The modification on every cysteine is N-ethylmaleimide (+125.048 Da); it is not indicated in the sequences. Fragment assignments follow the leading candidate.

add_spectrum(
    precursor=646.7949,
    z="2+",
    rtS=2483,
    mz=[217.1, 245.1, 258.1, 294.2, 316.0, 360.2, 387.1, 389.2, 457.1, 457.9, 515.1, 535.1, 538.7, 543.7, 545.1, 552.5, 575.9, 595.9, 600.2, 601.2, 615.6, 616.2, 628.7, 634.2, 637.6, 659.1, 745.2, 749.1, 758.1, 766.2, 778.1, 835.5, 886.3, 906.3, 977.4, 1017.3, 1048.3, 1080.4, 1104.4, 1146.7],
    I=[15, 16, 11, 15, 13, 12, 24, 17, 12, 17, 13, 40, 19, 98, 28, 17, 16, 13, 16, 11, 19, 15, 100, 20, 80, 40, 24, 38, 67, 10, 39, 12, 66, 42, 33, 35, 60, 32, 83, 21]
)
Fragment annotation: 294.2 = y_2, 457.1 = y_3, 659.1 = y_5, 758.1 = y_6, 886.3 = y_7, 1017.3 = y_8, 1104.4 = y_9, 535.1 = b_5, 634.2 = b_6, 749.1 = b_7, 258.1 = b_3-H2O, 389.2 = b_4-H2O, 616.2 = b_6-H2O, 637.6 = precursor-H2O 2+
Top hit: TSSMQVDSYFK (99%)
Modifications: none; Formula: C56H85N13O20S; Monoisotopic mass: 1291.5755 Da; Precursor mass error: -0.2 ppm; Explained intensity: 43%; Bonds covered: 8 of 10; Precursor neutral mass: 1291.575 Da

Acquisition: The digestion used trypsin. Instrument: Orbitrap Fusion Lumos, CID. Fragment masses are of low resolution, good to about 0.5 m/z.